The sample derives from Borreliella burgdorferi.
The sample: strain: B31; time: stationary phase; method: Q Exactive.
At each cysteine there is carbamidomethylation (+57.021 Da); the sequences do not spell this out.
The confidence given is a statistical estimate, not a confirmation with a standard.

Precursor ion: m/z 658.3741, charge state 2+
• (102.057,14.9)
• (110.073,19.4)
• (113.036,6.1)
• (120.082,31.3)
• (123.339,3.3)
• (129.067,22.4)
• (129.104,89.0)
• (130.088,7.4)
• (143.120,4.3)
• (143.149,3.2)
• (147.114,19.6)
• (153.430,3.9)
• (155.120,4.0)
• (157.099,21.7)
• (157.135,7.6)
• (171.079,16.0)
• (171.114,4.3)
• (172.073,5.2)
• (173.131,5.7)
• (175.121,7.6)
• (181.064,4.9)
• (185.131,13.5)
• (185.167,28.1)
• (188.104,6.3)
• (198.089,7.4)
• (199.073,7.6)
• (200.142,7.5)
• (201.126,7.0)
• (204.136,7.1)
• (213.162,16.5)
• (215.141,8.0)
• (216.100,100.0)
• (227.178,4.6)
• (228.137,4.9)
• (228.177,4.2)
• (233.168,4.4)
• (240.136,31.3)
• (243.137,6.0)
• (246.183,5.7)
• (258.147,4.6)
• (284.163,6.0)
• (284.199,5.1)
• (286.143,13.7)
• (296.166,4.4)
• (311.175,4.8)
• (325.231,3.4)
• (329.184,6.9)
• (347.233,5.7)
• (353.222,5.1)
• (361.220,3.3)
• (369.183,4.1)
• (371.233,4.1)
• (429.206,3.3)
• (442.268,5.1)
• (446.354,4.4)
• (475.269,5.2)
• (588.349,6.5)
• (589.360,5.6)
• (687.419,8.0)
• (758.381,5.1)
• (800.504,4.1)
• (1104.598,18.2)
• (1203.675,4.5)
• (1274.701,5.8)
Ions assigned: no assignments
Best candidate: not identified
Observed mass: 1314.734 Da